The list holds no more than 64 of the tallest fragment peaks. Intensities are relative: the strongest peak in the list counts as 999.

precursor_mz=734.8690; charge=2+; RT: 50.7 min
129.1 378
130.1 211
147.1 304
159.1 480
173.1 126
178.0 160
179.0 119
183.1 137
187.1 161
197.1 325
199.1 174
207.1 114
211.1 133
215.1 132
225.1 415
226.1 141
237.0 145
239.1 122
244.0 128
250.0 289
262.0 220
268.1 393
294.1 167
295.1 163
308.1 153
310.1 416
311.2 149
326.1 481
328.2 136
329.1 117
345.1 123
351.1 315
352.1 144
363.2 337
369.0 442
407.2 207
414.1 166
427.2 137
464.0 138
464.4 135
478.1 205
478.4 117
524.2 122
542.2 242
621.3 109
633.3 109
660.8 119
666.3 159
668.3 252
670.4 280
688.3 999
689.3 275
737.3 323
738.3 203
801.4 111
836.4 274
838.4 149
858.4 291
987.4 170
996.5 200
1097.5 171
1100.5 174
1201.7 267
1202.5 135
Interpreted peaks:
147.1	y1 +K
262.0	y2 +D
363.2	y3 +T
478.1	y4 +D
688.3	y6 +PL
801.4	y7 +L
858.4	y8 +G
987.4	y9 +E
1100.5	y10 +L
1201.7	y11 +T
268.1	b2 +[+43.0058]-SH
369.0	b3 +T
668.3	b6 +LEG
129.1	y1-H2O
250.0	b2-H2O
351.1	b3-H2O
689.3	y6 isotope
1202.5	y11 isotope
Best candidate: [+43.0058]-SHTLEGLPLDTDK
How sure: 0.85
Also possible: something unlisted [0.15]
PTMs: carbamylation on the N-terminus | Molecular formula: C62H101N17O24 | Mass error: +2.0 ppm | Backbone bonds with an ion: 10 of 12 | Neutral mass: 1467.723 Da | Order not shown by the fragments: S1-H2, P8-L9

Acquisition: Protease: trypsin. Fragmentation technique: HCD. Expect fragment mass errors of up to 0.5 m/z.